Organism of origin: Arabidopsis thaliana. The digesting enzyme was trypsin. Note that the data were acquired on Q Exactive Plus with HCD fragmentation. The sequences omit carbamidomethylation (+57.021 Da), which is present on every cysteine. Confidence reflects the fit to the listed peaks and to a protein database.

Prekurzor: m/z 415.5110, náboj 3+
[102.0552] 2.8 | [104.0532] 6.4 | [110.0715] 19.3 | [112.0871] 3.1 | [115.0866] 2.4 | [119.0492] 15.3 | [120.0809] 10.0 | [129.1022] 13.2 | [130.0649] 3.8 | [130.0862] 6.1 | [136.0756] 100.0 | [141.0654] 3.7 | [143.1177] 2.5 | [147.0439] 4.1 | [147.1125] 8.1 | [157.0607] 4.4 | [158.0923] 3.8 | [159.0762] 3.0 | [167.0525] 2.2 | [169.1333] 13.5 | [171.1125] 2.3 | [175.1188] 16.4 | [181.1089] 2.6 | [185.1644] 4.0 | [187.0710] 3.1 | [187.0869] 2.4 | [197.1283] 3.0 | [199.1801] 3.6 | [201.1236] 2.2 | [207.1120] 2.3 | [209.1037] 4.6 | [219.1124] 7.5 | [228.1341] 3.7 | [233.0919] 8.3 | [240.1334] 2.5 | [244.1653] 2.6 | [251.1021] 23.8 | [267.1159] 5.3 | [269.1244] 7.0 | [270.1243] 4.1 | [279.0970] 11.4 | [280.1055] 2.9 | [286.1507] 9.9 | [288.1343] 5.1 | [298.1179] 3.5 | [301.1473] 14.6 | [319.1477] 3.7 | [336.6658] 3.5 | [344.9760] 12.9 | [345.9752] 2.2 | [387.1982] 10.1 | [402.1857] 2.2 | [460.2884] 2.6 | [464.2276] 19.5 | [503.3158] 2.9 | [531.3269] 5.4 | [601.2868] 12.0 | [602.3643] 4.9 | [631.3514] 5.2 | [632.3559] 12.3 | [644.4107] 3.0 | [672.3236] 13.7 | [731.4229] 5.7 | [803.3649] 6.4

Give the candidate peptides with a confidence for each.
* YDYMAHGTMR [near certain, 99%]

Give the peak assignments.
136.0756 -> immonium Y | 251.1021 -> a2 | 464.2276 -> y4 | 110.0715 -> immonium H | 175.1188 -> y1 | 301.1473 -> y5++ | 672.3236 -> y6 | 601.2868 -> y5 | 279.0970 -> b2 | 803.3649 -> y7 | 104.0532 -> immonium M | 209.1037 -> int(AH) | 158.0923 -> y1-NH3 | 141.0654 -> int(GT-H2O) | 336.6658 -> y6++ | 112.0871 -> immonium R-NH3 | 159.0762 -> int(GT) | 181.1089 -> int(AH-CO) | 402.1857 -> y7++

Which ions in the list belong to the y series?
y1, y4, y5, y6 and y7.

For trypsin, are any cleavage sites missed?
It has none.

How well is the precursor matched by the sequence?
That is an error of -0.2 ppm, since the calculated m/z is 415.5111.